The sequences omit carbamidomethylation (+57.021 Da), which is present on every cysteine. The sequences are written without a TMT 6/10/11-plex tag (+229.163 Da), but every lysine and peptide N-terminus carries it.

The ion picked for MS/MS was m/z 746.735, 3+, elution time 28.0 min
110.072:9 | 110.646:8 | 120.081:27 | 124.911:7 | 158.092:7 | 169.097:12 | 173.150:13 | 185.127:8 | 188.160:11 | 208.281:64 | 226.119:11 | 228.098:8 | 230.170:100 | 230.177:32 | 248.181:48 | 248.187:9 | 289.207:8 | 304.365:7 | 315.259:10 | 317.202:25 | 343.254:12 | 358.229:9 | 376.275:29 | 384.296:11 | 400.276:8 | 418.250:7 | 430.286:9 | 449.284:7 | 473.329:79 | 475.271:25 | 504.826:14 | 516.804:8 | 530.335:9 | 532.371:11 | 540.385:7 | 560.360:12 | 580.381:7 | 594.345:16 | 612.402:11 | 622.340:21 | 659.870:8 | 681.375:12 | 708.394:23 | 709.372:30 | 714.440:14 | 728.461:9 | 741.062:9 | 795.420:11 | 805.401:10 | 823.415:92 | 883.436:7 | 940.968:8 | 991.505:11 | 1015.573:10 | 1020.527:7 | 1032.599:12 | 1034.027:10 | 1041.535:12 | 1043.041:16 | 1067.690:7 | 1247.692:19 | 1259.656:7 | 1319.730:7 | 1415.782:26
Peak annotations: 120.081 (imm(F)), 169.097 (internal PA), 230.170 (intact tag), 289.207 (a1), 317.202 (b1), 376.275 (y1), 418.250 (b2), 473.329 (y2), 475.271 (b3), 516.804 (y7^2+), 594.345 (a4), 612.402 (y3-NH3), 622.340 (b4), 659.870 (y10^2+), 681.375 (a5), 708.394 (y11^2+), 709.372 (b5), 741.062 (prec-NH3^3+), 795.420 (a6), 805.401 (b6-H2O), 823.415 (b6), 883.436 (b15^2+), 991.505 (b8), 1015.573 (y7-NH3), 1032.599 (y7), 1247.692 (y9), 1415.782 (y11)
Sequences that fit: {"STGFSNPASQSTSQRPK": "99%"}
Modified residues: only the fixed ones; Chemical formula: C89[13C]8H158N26[15N]2O32; Calculated monoisotopic mass: 2237.1806 Da; Bond coverage: 11 of 16; Species: Homo sapiens; Precursor neutral mass: 2237.183 Da

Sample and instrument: The sample was obtained from Homo sapiens. Peptides were produced with trypsin as the protease. The fragmentation method was HCD, and the measurements were made on Q Exactive HF.